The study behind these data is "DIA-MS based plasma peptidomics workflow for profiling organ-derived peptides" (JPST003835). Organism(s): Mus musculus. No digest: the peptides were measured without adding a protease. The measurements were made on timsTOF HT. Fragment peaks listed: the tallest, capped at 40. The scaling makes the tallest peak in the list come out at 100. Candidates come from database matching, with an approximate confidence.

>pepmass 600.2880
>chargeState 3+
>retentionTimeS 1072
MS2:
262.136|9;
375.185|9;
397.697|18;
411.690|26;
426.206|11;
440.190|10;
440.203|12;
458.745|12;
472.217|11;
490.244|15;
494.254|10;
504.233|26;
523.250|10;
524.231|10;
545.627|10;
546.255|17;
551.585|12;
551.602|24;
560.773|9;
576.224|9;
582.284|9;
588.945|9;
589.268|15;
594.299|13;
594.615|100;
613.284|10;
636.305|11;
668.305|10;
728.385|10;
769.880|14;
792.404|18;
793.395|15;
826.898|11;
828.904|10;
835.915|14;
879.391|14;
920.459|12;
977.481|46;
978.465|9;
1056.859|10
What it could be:
  GGGGRHNWGQGFRLGDQ | very likely, 90%
Modified residues: none
Calculated mass: 1797.8408 Da
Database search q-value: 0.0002
Assignments: b(8)^2 = 411.690; b(9)^2 = 440.203; b(10)^2 = 504.233; b(11)-NH3^2 = 524.231; y(10)^2 = 582.284; precursor-NH3^3 = 594.615; b(7) = 636.305; y(7) = 792.404; b(16)^2 = 826.898; b(9) = 879.391; y(8) = 920.459; y(9) = 977.481